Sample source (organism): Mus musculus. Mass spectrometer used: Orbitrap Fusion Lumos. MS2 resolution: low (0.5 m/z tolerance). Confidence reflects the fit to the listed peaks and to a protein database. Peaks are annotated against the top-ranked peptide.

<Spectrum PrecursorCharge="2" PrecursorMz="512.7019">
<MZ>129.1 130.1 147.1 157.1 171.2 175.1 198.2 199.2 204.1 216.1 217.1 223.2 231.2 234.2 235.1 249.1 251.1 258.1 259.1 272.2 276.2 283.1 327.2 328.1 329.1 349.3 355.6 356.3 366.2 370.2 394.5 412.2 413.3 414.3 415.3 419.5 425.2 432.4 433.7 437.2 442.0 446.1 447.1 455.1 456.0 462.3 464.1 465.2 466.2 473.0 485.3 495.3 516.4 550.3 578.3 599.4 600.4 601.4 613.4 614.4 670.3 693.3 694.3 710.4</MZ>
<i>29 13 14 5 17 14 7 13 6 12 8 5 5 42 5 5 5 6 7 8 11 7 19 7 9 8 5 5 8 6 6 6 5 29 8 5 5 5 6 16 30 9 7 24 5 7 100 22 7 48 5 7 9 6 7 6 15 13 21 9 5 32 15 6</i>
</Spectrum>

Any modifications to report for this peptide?
Affirmative: phosphorylation on S1.

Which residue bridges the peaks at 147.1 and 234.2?
The gap equals 87.1 and corresponds to serine (S), which has a residue mass of 87.0.

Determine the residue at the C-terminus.
It is lysine (K).

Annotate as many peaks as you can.
147.1 y1 | 234.2 y2 | 349.3 y3 | 462.3 y4 | 599.4 y5 | 129.1 y1-H2O | 216.1 y2-H2O | 710.4 y6-H2O | 199.2 b2-H3PO4 | 578.3 b5-H3PO4 | 693.3 b6-H3PO4 | 464.1 parent-H3PO4(2+) | 694.3 b6-H3PO4 iso1

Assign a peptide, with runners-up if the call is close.
S[Phospho]EEHIDSK (confidence 99%)

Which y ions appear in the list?
y1, y2, y3, y4 and y5.

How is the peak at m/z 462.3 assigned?
The ion at m/z 462.3 is y4, corresponding to the last 4 residues (IDSK), charge 1+.

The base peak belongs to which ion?
m/z 464.1, ion parent-H3PO4(2+), the whole peptide after loss of phosphoric acid.

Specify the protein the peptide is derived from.
Microtubule-associated protein 2 (Map2, P20357), residues 969 to 976.